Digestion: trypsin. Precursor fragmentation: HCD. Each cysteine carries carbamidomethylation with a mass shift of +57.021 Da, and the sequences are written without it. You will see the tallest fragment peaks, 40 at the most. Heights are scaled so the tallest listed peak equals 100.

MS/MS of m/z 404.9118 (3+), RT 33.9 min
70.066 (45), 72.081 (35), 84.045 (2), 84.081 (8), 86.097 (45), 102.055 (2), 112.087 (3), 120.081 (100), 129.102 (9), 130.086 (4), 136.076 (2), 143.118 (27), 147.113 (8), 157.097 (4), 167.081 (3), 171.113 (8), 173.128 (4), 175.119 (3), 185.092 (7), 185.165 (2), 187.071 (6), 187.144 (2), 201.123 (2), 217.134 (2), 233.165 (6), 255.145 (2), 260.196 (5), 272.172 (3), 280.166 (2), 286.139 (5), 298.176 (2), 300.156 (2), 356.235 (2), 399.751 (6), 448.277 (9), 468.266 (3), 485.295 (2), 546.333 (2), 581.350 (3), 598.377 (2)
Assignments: imm(P) = 70.07, imm(V) = 72.08, imm(L/I) = 86.10, imm(R-NH3) = 112.09, imm(F) = 120.08, a2 = 143.12, int PS-CO = 157.10, int PS-H2O = 167.08, b2 = 171.11, int SI-CO = 173.13, y1 = 175.12, int PS = 185.09, int SI = 201.12, y2-NH3 = 255.15, y2 = 272.17, int PSI-H2O = 280.17, int PSI = 298.18, y6++ = 356.24, y7++ = 399.75, y8++ = 448.28, y4-NH3 = 468.27, y4 = 485.30, y5-NH3 = 581.35, y5 = 598.38
Assignment: AVFPSIIGRPR
Match probability: 99%
Chemical formula: C56H93N17O13 | Error: -0.3 ppm | Matched intensity: 83% | Order taken from the database: A1-V2, G8-R9